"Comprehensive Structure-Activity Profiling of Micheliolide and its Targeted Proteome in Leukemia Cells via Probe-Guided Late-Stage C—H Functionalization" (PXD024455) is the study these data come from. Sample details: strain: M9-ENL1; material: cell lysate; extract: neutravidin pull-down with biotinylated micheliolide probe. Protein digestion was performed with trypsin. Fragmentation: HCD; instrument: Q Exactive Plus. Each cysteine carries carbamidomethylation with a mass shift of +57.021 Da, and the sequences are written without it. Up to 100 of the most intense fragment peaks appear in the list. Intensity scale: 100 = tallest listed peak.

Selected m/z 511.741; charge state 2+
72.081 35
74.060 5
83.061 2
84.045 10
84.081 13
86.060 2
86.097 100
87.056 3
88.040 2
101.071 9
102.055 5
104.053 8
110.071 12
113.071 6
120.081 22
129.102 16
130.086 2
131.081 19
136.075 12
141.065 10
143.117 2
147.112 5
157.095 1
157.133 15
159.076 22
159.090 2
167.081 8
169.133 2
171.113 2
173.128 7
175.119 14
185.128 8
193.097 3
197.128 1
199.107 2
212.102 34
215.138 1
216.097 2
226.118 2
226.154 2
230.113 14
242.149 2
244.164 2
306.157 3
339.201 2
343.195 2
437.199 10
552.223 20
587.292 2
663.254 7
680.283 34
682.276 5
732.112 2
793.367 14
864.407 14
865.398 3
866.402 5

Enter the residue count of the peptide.
9 residues long.

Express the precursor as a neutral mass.
(m/z − 1.00728) × 2 = 1021.467 Da.

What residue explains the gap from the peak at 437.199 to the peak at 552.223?
The peaks are 115.024 apart, matching aspartate (D) with residue mass 115.027.

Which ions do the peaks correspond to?
immonium Q-NH3 84.045; immonium L/I 86.097; immonium D 88.040; immonium Q 101.071; immonium M 104.053; a2 131.081; b2-H2O 141.065; internal AL-CO 157.133; b2 159.076; y1 175.119; internal AL 185.128; b3-H2O 212.102; b3 230.113; internal LQ 242.149; y2 306.157; b4 343.195; y3 437.199; y4 552.223; y5-NH3 663.254; y5 680.283; y6 793.367; y7 864.407

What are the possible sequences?
ASALQDMMR
Estimated confidence: confident, 99%

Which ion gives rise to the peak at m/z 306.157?
The m/z 306.157 peak is y2, meaning the last 2 residues (MR), charge 1+.